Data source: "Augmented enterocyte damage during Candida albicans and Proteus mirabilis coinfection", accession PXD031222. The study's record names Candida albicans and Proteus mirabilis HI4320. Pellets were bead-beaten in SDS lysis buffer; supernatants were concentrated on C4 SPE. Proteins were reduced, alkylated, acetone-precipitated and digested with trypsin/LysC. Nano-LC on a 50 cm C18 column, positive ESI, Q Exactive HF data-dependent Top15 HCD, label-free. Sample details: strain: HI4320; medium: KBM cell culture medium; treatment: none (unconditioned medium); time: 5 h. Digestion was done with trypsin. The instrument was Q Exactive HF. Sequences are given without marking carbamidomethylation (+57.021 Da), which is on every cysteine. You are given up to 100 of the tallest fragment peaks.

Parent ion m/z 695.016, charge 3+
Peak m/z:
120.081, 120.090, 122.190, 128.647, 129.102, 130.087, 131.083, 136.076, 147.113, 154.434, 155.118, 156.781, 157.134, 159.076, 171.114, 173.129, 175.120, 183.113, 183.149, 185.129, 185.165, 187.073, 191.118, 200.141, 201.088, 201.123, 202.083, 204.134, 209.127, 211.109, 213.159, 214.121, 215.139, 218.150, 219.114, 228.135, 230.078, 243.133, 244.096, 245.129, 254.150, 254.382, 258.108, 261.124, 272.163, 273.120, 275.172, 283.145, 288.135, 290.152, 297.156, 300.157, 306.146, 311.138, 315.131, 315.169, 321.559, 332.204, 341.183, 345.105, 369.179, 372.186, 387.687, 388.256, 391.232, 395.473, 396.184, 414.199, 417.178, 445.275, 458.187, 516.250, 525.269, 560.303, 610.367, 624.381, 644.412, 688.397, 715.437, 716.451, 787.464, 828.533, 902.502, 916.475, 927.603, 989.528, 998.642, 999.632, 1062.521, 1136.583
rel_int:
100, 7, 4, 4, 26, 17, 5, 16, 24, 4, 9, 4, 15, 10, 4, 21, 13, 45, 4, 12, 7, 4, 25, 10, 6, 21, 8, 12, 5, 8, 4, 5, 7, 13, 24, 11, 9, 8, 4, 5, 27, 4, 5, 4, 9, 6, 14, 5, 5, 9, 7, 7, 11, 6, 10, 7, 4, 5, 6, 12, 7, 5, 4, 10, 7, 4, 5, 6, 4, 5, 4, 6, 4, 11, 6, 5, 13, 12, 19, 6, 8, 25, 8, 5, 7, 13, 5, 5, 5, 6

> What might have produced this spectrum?
LSAFALDNDFSDVKDNLAK (confidence 0.99)

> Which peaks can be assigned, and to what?
immonium F: 120.081
y1-H2O: 129.102
y1-NH3: 130.087
y1: 147.113
a2: 173.129
b2-H2O: 183.113
y2-H2O: 200.141
b2: 201.123
y2: 218.150
b3-H2O: 254.150
b3: 272.163
int. SAF-H2O: 288.135
int. AFA: 290.152
int. ALD: 300.157
int. SAF: 306.146
int. DND: 345.105
int. ALDN: 414.199
y4: 445.275
int. LDND: 458.187
y5: 560.303
y6: 688.397
y7: 787.464
y8: 902.502
y9: 989.528
y10: 1136.583